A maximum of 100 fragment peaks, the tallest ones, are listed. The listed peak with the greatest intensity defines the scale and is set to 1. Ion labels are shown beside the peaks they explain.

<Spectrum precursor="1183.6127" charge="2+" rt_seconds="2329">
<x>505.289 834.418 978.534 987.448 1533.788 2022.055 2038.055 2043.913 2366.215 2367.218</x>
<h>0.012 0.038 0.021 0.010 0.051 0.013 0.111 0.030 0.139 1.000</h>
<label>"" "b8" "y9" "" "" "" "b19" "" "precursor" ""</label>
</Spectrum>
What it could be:
  [Gln->pyro-Glu]-QAFPPPNVPGPRFPPPNFPGPR [0.60]
Measured neutral mass: 2365.211 Da

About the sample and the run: The specimen is from Sus scrofa domesticus. Conditions of this sample: material: wound fluid from dressing; time: 24 hours post infection (day 1); extract: endogenous peptides (30 kDa filtrate). Digestion: trypsin. Mass spectrometer: timsTOF HT.